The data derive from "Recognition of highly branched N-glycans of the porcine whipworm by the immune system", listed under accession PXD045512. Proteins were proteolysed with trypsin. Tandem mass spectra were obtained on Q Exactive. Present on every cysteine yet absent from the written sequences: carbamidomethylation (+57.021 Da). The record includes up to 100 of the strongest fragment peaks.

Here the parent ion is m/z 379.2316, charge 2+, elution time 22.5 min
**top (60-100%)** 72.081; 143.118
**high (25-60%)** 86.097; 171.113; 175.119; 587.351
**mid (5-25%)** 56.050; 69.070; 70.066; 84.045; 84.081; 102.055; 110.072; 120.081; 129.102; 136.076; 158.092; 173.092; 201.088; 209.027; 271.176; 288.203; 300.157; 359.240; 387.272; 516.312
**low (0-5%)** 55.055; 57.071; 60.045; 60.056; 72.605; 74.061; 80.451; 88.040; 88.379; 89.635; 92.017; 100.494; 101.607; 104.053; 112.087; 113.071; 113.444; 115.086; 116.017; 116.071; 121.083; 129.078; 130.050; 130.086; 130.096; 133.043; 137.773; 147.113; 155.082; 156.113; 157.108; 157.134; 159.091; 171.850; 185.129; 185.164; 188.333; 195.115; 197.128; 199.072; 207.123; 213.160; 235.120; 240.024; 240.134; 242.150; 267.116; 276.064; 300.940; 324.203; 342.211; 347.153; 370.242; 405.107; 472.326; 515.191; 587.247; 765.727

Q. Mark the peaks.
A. 175.119 is y1+, 288.203 is y2+, 387.272 is y3+, 516.312 is y4+, 587.351 is y5+, 171.113 is b2+, 242.150 is b3+, 157.108 is y1-H2O+, 158.092 is y1-NH3+, 271.176 is y2-NH3+, 370.242 is y3-NH3+, 143.118 is a2+, 173.092 is int. AE-CO, 185.164 is int. VI-CO, 201.088 is int. AE, 213.160 is int. VI, 300.157 is int. VAE, 72.081 is imm. V, 84.045 is imm. E-H2O, 86.097 is imm. L/I, 102.055 is imm. E, 112.087 is imm. R-NH3

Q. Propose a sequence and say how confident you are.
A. AVAEVIR
Confidence: probable, 90%

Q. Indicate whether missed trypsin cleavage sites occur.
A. Missed sites: 0.

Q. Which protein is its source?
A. T-complex protein 1 subunit theta (M513_04413, A0A085MBW7), residues 973 to 979 (other genes whose proteins hold it: 1).